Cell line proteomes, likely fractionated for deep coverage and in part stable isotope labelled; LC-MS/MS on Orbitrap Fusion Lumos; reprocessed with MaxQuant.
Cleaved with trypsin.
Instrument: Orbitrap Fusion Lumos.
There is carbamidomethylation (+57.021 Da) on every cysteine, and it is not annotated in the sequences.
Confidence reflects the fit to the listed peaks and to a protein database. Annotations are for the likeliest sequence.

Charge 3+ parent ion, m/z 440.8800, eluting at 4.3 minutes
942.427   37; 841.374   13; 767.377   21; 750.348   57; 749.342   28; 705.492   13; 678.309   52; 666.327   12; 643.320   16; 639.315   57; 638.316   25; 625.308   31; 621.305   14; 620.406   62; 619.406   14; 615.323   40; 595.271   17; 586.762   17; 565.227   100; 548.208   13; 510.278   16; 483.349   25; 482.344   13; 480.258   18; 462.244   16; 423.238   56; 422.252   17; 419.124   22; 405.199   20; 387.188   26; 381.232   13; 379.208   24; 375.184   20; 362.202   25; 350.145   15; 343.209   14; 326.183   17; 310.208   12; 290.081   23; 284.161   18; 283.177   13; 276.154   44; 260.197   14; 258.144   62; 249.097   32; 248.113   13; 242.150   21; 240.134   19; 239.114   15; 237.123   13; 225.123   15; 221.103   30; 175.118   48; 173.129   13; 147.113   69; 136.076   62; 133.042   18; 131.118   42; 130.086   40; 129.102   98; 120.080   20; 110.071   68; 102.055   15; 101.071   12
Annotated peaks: 147.113: y1, 276.154: y2, 405.199: y3, 565.227: y4, 678.309: y5, 841.374: y6, 942.427: y7, 242.150: b2, 379.208: b3, 480.258: b4, 643.320: b5, 129.102: y1-H2O, 130.086: y1-NH3, 258.144: y2-H2O, 387.188: y3-H2O, 548.208: y4-NH3, 595.271: y9-H2O++, 225.123: b2-NH3, 462.244: b4-H2O, 625.308: b5-H2O, 615.323: a5, 221.103: internal-HT-H2O, 239.114: internal-HT, 290.081: internal-CE, 419.124: internal-CEE, 101.071: imm(Q), 102.055: imm(E), 110.071: imm(H), 133.042: imm(C(cam)), 136.076: imm(Y)
Possible peptides:
#1 LQHTYLCEEK 99%
Modifications: only the fixed ones | Monoisotopic mass: 1319.6180 Da | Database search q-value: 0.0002 | Residues the ladder does not order: L1-Q2